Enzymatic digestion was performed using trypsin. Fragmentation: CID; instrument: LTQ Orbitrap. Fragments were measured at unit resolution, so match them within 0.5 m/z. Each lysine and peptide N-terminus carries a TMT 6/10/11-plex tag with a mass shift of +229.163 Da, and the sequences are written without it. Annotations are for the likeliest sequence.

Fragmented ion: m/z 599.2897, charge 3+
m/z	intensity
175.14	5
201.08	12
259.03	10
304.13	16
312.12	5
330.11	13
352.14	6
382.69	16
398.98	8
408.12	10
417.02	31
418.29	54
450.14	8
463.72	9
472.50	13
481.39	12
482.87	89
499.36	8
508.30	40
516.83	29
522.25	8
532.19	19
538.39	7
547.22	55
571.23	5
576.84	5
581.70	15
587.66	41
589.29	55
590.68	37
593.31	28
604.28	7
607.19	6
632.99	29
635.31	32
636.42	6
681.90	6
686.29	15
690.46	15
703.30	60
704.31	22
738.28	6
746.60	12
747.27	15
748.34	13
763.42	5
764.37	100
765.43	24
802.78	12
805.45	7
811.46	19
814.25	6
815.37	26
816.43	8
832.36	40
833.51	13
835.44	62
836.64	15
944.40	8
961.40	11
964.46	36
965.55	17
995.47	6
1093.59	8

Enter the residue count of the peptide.
Residue count: 13.

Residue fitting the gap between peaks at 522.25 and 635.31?
Gap 113.06: leucine or isoleucine (L/I), residue mass 113.08.

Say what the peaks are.
175.14 is y1 +R, 304.13 is y2 +E, 532.19 is y4 +DL, 589.29 is y5 +G, 703.30 is y6 +N, 352.14 is y6²⁺, 832.36 is y7 +E, 961.40 is y8 +E, 481.39 is y8²⁺, 516.83 is y9²⁺ +A, 581.70 is y10²⁺ +E, 522.25 is b2 +EY, 635.31 is b3 +L, 764.37 is b4 +E, 382.69 is b4²⁺, 835.44 is b5 +A, 418.29 is b5²⁺, 964.46 is b6 +E, 482.87 is b6²⁺, 1093.59 is b7 +E, 547.22 is b7²⁺, 604.28 is b8²⁺ +N, 632.99 is b9²⁺ +G, 690.46 is b10²⁺ +D, 811.46 is b12²⁺ +LE, 571.23 is y5-H2O, 686.29 is y6-NH3, 814.25 is y7-H2O, 815.37 is y7-NH3, 944.40 is y8-NH3, 538.39 is b7-H2O²⁺, 417.02 is y7²⁺ or y3, 593.31 is precursor-H2O³⁺, 636.42 is b3 iso1, 704.31 is y6 iso1, 765.43 is b4 iso1, 816.43 is y7-NH3 iso1, 833.51 is y7 iso1, 965.55 is b6 iso1

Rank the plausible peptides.
EYLEAEENGDLER [0.99]

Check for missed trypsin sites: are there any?
The peptide contains none.